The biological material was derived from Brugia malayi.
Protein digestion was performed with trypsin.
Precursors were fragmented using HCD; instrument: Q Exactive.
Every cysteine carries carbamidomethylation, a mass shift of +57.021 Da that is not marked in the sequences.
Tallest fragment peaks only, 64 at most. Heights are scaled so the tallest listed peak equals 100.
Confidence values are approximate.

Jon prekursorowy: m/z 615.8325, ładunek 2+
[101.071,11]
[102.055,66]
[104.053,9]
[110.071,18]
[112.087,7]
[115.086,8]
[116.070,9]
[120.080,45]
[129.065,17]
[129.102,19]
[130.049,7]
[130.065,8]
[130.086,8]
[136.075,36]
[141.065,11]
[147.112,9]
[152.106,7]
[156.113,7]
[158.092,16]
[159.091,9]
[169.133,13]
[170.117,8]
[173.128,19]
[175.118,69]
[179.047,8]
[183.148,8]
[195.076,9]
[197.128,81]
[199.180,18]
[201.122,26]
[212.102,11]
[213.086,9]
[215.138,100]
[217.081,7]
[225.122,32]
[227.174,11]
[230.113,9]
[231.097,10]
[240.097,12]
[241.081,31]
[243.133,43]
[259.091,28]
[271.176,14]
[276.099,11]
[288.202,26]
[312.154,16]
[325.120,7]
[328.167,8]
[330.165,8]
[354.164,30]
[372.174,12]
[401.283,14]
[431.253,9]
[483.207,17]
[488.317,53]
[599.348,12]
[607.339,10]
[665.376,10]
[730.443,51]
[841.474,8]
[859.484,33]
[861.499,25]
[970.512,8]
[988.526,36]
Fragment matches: y1 +R 175.118 | y2 +L 288.202 | y3 +L 401.283 | y4 +S 488.317 | y6 +LE 730.443 | y7 +E 859.484 | y8 +E 988.526 | b2 +EL 243.133 | b3 +E 372.174 | y1-NH3 158.092 | y2-NH3 271.176 | y5-H2O 599.348 | y7-H2O 841.474 | y8-H2O 970.512 | b2-H2O 225.122 | b3-H2O 354.164 | b4-H2O 483.207 | a1 102.055 | a2 215.138 | int(SL-CO) 173.128 | int(LL-CO) 199.180 | int(SL) 201.122 | int(ES) 217.081 | int(LL) 227.174 | int(EE-CO) 231.097 | int(EE-H2O) 241.081 | int(EE) 259.091 | int(LES-H2O) 312.154 | int(LES) 330.165 | immonium R-NH3 112.087
Rank 1: ELEELESLLR
Estimated confidence: 0.99
Chemical formula: C53H91N13O20; Monoisotopic mass: 1229.6503 Da; Share of listed intensity explained: 63%; Backbone bonds with an ion: 7 of 9; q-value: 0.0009; Protein: Bm9871 (Bm9871, A0A1I9G292); Position in protein: 239-248; Protein's organism: Brugia malayi